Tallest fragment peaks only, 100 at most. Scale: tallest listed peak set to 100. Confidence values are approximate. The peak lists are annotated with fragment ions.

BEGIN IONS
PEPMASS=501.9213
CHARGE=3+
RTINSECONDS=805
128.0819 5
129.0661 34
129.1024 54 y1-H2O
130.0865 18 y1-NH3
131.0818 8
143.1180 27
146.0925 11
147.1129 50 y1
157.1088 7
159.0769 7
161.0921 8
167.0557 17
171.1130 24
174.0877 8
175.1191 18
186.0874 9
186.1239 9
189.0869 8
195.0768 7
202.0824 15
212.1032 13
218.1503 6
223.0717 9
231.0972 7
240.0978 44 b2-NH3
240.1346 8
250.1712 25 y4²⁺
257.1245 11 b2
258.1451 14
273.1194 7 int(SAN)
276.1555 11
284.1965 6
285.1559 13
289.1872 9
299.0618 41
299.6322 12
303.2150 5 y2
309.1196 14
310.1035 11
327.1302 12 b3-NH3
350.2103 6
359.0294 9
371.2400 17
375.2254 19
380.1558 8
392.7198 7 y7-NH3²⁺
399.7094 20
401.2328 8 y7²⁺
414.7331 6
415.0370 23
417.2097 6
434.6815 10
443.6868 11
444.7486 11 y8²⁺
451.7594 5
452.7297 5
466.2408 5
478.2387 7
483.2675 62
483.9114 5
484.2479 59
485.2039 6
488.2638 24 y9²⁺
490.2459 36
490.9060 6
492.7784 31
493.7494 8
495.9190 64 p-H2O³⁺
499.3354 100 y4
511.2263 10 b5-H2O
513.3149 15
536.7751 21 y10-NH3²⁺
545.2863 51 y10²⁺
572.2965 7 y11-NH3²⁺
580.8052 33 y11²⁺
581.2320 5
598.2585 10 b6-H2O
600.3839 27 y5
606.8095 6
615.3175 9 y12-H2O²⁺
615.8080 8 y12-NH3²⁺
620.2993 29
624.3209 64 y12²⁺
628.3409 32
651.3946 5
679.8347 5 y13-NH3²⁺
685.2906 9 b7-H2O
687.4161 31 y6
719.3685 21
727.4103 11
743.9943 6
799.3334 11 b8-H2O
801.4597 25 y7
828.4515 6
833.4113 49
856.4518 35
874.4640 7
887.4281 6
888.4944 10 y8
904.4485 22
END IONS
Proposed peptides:
#1 QQSANSSNSTPVRK - 99%
Formula: C59H102N22O24 | Precursor mass error: -1.1 ppm | Bond coverage: 11 of 13 | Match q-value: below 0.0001 | Taxon: Drosophila melanogaster | Precursor neutral mass: 1502.742 Da | Residues whose order the peaks leave open: P11-V12
Further peaks fit a co-eluting peptide: VANVNNSSAK (2+, m/z 502.26): b2 171.1130, y2 218.1503, b3 285.1559, y6 620.2993, y7 719.3685, y8 833.4113, y9 904.4485

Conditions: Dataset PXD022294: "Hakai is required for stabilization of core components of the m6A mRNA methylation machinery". The analysed material came from Drosophila melanogaster. Conditions of this sample: strain: S2R+; material: cells; genotype: control knockdown (lacZ dsRNA). enzyme=trypsin. The instrument was Q Exactive Plus, and the fragmentation method was HCD.